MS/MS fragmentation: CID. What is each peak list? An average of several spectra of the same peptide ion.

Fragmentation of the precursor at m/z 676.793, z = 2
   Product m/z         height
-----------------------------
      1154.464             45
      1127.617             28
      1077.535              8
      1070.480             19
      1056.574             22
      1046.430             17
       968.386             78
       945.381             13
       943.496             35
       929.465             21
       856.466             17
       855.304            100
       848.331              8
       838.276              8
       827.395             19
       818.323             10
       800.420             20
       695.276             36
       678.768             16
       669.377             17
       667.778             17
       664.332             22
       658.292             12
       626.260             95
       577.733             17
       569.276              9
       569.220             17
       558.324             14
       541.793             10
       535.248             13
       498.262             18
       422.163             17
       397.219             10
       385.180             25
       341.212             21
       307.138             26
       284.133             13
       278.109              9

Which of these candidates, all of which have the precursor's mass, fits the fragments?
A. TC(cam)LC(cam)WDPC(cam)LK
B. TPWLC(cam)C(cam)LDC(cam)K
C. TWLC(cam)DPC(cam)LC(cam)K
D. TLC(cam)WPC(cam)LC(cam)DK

B, i.e. TPWLC(cam)C(cam)LDC(cam)K. Matched b and y ions per candidate: 1 for A, 14 for B, 3 for C and 6 for D.

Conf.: high, 99%
Explained peaks: 855.30 y6, 626.26 y9 2+, 968.39 y7, 1154.46 y8, 695.28 y5, 307.14 y2, 385.18 b3, 498.26 b4, 577.73 y8 2+, 569.22 y8-NH3 2+, 422.16 y3, 1046.43 b8, 667.78 parent-H2O 2+, 535.25 y4, 284.13 int(PW), 658.29 b5, 397.22 int(PWL), 818.32 b6, 838.28 y6-NH3